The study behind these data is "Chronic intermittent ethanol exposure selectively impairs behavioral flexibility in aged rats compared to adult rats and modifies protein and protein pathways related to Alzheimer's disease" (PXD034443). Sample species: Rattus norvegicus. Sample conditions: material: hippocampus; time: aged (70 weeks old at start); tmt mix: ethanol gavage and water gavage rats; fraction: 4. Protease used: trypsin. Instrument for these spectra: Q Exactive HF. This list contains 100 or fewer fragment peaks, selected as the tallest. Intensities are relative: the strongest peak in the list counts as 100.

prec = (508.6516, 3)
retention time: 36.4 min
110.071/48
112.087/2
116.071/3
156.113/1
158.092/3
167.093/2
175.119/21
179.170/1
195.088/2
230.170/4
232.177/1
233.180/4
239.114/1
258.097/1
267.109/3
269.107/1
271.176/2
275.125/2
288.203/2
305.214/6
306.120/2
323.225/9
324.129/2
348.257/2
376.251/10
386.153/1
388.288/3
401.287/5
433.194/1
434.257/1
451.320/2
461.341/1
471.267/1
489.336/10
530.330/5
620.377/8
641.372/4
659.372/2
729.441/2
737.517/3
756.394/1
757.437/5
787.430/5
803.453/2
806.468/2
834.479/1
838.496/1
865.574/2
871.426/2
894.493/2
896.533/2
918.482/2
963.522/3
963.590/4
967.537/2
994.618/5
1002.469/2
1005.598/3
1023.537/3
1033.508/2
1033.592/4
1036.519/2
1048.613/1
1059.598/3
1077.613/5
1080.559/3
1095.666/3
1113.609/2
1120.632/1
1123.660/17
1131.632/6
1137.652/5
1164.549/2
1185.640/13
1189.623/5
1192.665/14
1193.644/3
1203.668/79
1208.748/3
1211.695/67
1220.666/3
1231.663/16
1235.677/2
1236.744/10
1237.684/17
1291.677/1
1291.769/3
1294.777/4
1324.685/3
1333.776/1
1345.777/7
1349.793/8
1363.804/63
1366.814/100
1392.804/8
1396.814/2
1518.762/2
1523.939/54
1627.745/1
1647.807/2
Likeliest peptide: (tmtpro)-K(tmtpro)QEELLR (0.90)
Modified residues: a TMTpro tag on the N-terminus and a TMTpro tag on K1
Chemical formula: C55[13C]14H120N14[15N]4O19
Theoretical neutral mass: 1522.9328 Da
Precursor mass error: +0.1 ppm
Intensity explained: 19%
Cleavages seen: 6 of 6
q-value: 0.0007
Source protein: GRB10 interacting GYF protein 2 (Gigyf2, A0A096MKC0)
Residues: 836-842
Species: Rattus norvegicus
Precursor neutral mass: 1522.933 Da
Order not fixed by the main ion series: none
Fragment assignments: immonium R-NH3 112.09; y1-NH3+ 158.09; y1+ 175.12; y2-NH3+ 271.18; y2+ 288.20; whole tag 305.21; y3+ 401.29; y4+ 530.33; y5+ 659.37; b1+ 737.52; y6+ 787.43; b2+ 865.57; b3+ 994.62; a4+ 1095.67; b4+ 1123.66; a5+ 1208.75; b5+ 1236.74; precursor+ 1523.94